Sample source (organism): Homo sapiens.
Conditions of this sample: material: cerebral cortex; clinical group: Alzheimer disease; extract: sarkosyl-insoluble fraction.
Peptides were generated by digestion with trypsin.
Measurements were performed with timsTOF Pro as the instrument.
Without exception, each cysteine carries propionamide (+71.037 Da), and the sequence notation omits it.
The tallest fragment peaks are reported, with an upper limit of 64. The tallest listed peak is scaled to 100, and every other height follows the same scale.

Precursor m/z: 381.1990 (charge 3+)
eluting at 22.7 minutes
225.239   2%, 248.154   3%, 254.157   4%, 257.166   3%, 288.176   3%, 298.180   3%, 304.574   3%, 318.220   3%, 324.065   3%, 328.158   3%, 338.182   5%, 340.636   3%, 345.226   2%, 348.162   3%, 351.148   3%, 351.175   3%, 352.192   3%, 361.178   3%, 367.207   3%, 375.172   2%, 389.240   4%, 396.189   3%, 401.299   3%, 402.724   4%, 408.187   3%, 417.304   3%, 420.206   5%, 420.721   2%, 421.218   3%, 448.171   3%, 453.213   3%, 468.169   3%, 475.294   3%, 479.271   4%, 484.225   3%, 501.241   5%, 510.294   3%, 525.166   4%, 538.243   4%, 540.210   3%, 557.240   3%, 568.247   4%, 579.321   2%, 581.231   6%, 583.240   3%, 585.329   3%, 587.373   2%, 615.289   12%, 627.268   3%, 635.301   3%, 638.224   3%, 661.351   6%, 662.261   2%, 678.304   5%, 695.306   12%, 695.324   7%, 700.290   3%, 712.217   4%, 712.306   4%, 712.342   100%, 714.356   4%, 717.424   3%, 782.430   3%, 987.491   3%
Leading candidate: GPFKPNYYR (confidence 99%)
Mods: none
Precursor error: +3.1 ppm
Explained intensity: 45%
Cleavages seen: 6 of 8
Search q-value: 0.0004
Observed mass: 1140.575 Da
Termini: one end was not made by the enzyme
Order taken from the database: G1-P2, Y8-R9
Fragment assignments:
338.18 y2
348.16 y5-NH3 2+
420.72 y6 2+
484.23 y3-NH3
501.24 y3
615.29 y4
695.31 y5-NH3
712.34 y5
987.49 y7